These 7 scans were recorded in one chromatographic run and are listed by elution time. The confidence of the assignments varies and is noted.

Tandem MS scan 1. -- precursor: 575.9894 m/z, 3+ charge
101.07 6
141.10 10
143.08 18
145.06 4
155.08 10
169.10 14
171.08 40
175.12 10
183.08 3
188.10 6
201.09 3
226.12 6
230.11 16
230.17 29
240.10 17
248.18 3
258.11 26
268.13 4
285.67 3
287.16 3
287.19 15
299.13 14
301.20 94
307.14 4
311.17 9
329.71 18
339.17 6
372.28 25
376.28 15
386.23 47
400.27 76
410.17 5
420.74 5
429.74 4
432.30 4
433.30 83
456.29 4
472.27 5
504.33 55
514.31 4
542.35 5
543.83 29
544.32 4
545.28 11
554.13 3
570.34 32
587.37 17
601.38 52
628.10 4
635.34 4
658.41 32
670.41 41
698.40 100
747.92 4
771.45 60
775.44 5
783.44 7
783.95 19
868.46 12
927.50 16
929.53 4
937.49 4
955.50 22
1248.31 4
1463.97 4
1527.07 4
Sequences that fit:
- [TMT6plex]-GLP[Oxidation]GQP[Oxidation]GSP[Oxidation]GPAGK[TMT6plex] | 75%
- something else | 25%
Fragment annotation: 101.07 Imm-Q; 141.10 int. PA-CO; 143.08 int. P[Oxidation]G-CO; 145.06 int. GS; 155.08 int. GP; 169.10 int. PA; 171.08 int. P[Oxidation]G; 183.08 int. SP[Oxidation]-H2O; 201.09 int. SP[Oxidation]; 226.12 int. GPA; 230.17 intact tag; 240.10 int. P[Oxidation]GS-H2O; 258.11 int. P[Oxidation]GS; 268.13 int. P[Oxidation]GP; 287.19 b1; 299.13 int. P[Oxidation]GQ; 301.20 y4++; 329.71 y5++; 339.17 int. P[Oxidation]GPA; 372.28 a2; 376.28 y1; 386.23 y6++; 400.27 b2; 420.74 y7-H2O++; 429.74 y7++; 433.30 y2; 504.33 y3; 542.35 a4; 570.34 b4; 601.38 y4; 658.41 y5; 670.41 a5; 698.40 b5; 771.45 y6; 868.46 b7; 927.50 a8; 937.49 b8-H2O; 955.50 b8

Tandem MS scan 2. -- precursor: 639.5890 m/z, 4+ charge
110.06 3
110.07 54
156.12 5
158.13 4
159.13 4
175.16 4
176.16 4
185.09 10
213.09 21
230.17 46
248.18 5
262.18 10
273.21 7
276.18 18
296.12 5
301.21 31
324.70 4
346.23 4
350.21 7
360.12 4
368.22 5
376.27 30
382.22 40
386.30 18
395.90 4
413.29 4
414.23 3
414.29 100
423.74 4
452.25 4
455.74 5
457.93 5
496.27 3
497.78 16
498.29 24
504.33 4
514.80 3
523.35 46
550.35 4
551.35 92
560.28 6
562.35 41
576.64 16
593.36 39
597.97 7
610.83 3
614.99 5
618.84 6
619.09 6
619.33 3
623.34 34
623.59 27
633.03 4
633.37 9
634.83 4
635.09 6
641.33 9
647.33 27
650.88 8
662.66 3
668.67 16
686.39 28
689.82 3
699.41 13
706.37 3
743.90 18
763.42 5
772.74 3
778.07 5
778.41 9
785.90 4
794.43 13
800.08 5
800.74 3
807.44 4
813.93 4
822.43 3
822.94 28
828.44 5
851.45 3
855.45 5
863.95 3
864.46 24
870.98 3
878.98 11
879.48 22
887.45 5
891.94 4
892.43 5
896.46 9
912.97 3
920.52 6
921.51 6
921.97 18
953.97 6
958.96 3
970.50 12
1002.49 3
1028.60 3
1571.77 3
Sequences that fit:
- [TMT6plex]-ALHPDM[Oxidation]GTDADK[TMT6plex]EHWK[TMT6plex] via the M+1 peak | 99%
Monoisotopic mass: 2553.3254 Da | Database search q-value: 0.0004
Fragment annotation: 110.07 Imm-H; 185.09 int. PD-CO; 213.09 int. PD; 230.17 intact tag; 273.21 a1; 276.18 b3++; 301.21 b1; 324.70 b4++; 350.21 y3++; 360.12 int. PDM[Oxidation]; 376.27 y1; 382.22 b5++; 386.30 a2; 395.90 y5+++; 414.29 b2; 455.74 b6++; 457.93 y7+++; 496.27 y8+++; 523.35 a3; 551.35 b3; 562.35 y2; 593.36 y5++; 597.97 y11+++; 623.34 parent-CH4SO++++; 623.59 parent-CH4SO++++ 13C; 634.83 parent-H2O++++; 635.09 parent-NH3++++; 650.88 y6++; 668.67 y13+++; 686.39 y7++; 699.41 y3; 743.90 y8++; 763.42 b5; 794.43 y9++; 813.93 y10-H2O++; 822.94 y10++; 863.95 b12++; 864.46 y11-CH4SO++; 887.45 y11-H2O++; 896.46 y11++; 921.97 y12-CH4SO++; 953.97 y12++; 970.50 y13-CH4SO++; 1002.49 y13++

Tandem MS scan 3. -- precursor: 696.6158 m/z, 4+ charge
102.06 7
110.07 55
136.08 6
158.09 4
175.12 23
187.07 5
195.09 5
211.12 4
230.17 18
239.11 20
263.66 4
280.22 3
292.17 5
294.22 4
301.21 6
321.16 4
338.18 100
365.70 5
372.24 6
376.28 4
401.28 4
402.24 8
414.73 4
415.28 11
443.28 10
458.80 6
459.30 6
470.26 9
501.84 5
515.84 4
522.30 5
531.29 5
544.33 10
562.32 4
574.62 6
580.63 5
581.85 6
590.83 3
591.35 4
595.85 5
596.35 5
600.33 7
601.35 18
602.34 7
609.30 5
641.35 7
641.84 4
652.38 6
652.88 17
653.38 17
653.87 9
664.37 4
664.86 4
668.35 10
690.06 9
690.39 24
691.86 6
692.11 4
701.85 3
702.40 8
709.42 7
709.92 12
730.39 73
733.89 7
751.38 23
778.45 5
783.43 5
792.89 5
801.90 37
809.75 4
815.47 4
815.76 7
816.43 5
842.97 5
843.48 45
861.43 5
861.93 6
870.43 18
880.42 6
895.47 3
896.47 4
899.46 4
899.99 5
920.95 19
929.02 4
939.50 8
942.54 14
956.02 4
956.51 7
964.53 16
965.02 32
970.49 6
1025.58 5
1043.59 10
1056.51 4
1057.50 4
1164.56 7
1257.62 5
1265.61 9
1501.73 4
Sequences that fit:
- [TMT6plex]-AAATGELVTHTGQVYDEK[TMT6plex]DYR via the M+1 peak | 99%
Monoisotopic mass: 2781.4339 Da | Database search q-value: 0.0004
Fragment annotation: 102.06 Imm-E; 110.07 Imm-H; 136.08 Imm-Y; 158.09 y1-NH3; 175.12 y1; 187.07 int. GE; 211.12 int. TH-CO; 230.17 intact tag; 239.11 int. TH; 301.21 b1; 321.16 y2-NH3; 338.18 y2; 372.24 b2; 415.28 a3; 443.28 b3; 470.26 y5++; 544.33 b4; 580.63 y12+++; 590.83 b10++; 601.35 b5; 602.34 int. DEK[TMT6plex]; 609.30 y7++; 641.35 b11++; 691.86 parent-H2O++++; 692.11 parent-NH3++++; 730.39 b6; 733.89 b13++; 751.38 y10++; 783.43 b14++; 792.89 y11-H2O++; 801.90 y11++; 815.76 b19+++; 843.48 b7; 861.43 y12-H2O++; 861.93 y12-NH3++; 870.43 y12++; 920.95 y13++; 939.50 y5; 942.54 b8; 970.49 y14++; 1025.58 b9-H2O; 1043.59 b9; 1501.73 y10

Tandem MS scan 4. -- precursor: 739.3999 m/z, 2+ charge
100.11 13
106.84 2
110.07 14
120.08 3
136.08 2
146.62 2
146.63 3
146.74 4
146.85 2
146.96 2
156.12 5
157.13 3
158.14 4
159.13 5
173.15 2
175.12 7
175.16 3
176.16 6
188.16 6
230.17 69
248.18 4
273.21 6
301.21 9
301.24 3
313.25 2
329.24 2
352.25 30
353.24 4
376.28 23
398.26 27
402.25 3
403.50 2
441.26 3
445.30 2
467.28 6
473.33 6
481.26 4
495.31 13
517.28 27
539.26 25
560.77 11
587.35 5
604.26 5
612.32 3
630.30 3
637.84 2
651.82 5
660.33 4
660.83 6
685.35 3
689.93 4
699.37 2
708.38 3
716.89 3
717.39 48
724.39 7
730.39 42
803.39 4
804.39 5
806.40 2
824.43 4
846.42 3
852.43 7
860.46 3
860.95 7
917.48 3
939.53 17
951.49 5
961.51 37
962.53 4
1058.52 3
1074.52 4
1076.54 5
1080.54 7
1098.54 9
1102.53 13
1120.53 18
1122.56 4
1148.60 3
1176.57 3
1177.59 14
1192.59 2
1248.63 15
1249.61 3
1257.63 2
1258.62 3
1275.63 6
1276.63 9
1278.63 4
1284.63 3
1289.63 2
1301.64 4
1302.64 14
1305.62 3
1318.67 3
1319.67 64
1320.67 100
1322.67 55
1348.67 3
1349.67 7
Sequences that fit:
- [TMT6plex]-ATDTSFVEK[TMT6plex] with a sodium ion in place of a proton (+21.982 Da); the site is not settled | 90%
Fragment annotation: 120.08 Imm-F; 230.17 intact tag; 273.21 a1; 301.21 b1; 376.28 y1; 402.25 b2; 481.26 y6++; 517.28 b3; 730.39 parent-H2O++; 824.43 a6; 852.43 b6; 860.46 y5; 951.49 b7; 961.51 y6; 1058.52 y7-H2O; 1074.52 a8; 1076.54 y7; 1102.53 b8; 1177.59 y8

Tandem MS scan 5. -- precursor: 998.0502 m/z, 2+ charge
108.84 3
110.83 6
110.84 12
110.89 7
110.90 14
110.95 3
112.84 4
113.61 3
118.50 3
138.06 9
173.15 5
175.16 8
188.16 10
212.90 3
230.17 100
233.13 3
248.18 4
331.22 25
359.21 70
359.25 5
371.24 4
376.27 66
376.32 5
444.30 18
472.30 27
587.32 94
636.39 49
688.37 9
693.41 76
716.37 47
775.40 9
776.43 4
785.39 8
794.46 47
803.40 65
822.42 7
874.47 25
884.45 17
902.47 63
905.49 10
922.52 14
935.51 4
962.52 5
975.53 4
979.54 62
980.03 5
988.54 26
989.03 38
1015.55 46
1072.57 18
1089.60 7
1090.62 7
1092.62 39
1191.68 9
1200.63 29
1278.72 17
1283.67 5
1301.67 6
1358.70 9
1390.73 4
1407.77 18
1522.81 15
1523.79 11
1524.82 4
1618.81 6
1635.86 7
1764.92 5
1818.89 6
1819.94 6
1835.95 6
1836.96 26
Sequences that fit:
- [TMT6plex]-EIDESVLGQTGPYK[TMT6plex] via the M+1 peak | 99%
Monoisotopic mass: 1993.0774 Da | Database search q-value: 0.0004
Fragment annotation: 230.17 intact tag; 331.22 a1; 359.21 b1; 359.25 y1-NH3; 376.27 y1; 444.30 a2; 472.30 b2; 587.32 b3; 636.39 y3; 688.37 a4; 693.41 y4; 716.37 b4; 775.40 a5; 785.39 b5-H2O; 794.46 y5; 803.40 b5; 874.47 a6; 884.45 b6-H2O; 902.47 b6; 905.49 y6-NH3; 922.52 y6; 962.52 y7-NH3; 979.54 y7; 988.54 parent-H2O++; 989.03 parent-NH3++; 1015.55 b7; 1072.57 b8; 1092.62 y8; 1191.68 y9; 1200.63 b9; 1278.72 y10; 1283.67 b10-H2O; 1301.67 b10; 1358.70 b11; 1390.73 y11-NH3; 1407.77 y11; 1618.81 b13; 1635.86 y13

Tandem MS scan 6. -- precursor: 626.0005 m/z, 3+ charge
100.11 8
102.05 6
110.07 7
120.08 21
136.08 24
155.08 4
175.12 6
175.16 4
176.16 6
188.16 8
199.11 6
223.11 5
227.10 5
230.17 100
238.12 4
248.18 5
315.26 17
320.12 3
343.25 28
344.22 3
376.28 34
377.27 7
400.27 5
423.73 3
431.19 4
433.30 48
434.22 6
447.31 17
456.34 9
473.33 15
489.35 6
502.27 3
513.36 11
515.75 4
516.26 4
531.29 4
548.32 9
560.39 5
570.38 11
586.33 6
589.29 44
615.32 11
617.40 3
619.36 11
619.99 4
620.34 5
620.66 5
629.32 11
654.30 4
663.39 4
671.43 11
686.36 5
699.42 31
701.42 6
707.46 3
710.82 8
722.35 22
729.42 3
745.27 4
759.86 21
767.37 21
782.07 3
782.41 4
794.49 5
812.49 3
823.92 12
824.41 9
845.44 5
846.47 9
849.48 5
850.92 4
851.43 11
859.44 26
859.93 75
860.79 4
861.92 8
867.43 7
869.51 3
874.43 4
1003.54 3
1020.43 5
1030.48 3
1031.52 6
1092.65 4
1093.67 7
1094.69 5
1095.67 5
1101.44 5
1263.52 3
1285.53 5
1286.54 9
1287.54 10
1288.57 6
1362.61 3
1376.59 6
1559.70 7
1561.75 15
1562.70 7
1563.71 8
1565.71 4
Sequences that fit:
- [TMT6plex]-IINEFYPEADGK[TMT6plex] with a sodium ion in place of a proton (+21.982 Da); the site is not settled | 90%
Fragment annotation: 102.05 Imm-E; 120.08 Imm-F; 136.08 Imm-Y; 230.17 intact tag; 315.26 a1; 320.12 int. PE[Cation:Na]A; 343.25 b1; 376.28 y1; 433.30 y2; 434.22 y6++; 456.34 b2; 515.75 y7++; 531.29 y3-NH3; 548.32 y3; 570.38 b3; 589.29 y8++; 619.36 y4; 619.99 parent-H2O+++; 671.43 a4; 699.42 b4; 710.82 y10++; 767.37 y11++; 867.43 y6

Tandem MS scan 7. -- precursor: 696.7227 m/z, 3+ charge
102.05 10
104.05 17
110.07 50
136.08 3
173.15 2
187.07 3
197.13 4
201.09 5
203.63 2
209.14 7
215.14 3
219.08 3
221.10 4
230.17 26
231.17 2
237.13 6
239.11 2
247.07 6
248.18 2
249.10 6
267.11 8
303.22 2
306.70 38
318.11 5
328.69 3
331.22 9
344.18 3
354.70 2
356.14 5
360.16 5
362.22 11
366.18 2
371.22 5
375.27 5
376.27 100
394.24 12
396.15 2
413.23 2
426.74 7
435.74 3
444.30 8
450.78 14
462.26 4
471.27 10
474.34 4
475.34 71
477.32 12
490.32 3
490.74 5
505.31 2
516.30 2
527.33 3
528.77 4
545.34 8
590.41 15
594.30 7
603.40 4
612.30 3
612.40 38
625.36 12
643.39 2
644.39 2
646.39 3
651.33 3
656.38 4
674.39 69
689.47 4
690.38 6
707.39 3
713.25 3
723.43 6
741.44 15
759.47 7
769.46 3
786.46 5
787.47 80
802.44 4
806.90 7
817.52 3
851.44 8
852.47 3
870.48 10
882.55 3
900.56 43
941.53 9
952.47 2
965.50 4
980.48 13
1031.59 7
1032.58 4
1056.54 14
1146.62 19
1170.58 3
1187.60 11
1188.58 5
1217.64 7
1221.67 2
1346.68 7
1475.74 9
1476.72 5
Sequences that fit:
- [TMT6plex]-TLTELIMDAEEHVK[TMT6plex] via the M+1 peak | 99%
Monoisotopic mass: 2086.1386 Da | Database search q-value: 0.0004
Fragment annotation: 102.05 Imm-E; 104.05 Imm-M; 110.07 Imm-H; 187.07 int. DA; 197.13 int. LT-H2O; 201.09 int. AE; 209.14 int. HV-CO; 215.14 int. LT; 219.08 int. MD-CO; 230.17 intact tag; 237.13 int. HV; 239.11 int. EH-CO; 247.07 int. MD; 249.10 int. EH-H2O; 267.11 int. EH; 303.22 a1; 306.70 y3++; 318.11 int. MDA; 331.22 b1; 344.18 int. LTE; 360.16 int. IMD; 362.22 y4-H2O++; 366.18 int. EHV; 371.22 y4++; 376.27 y1; 396.15 int. EEH; 426.74 y5-H2O++; 435.74 y5++; 444.30 b2; 462.26 y6-H2O++; 471.27 y6++; 475.34 y2; 528.77 y7++; 545.34 b3; 594.30 y8++; 612.40 y3; 656.38 b4-H2O; 674.39 b4; 690.38 parent-H2O+++; 707.39 y10++; 723.43 y4-H2O; 741.44 y4; 769.46 b5-H2O; 787.47 b5; 806.90 b12++; 852.47 y5-H2O; 870.48 y5; 882.55 b6-H2O; 900.56 b6; 941.53 y6; 1031.59 b7; 1056.54 y7; 1146.62 b8; 1187.60 y8; 1346.68 b10; 1475.74 b11

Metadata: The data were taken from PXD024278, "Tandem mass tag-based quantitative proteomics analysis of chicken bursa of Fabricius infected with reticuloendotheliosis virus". The sample comes from Gallus gallus. The study examines how reticuloendotheliosis virus infection changes the proteome of the chicken bursa of Fabricius over time. Uninfected control chickens were compared with chickens 7, 14, 21 and 28 days after intraperitoneal infection, three chickens per group, using TMT labelling with all groups pooled in each multiplexed set. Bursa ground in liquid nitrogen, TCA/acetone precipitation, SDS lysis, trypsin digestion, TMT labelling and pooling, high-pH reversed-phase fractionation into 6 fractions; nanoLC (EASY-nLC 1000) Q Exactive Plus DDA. Sample details: strain: specific-pathogen-free chicken; material: bursa of Fabricius; fraction: 8. Proteolysis was carried out with trypsin. Instrument: Q Exactive Plus, HCD.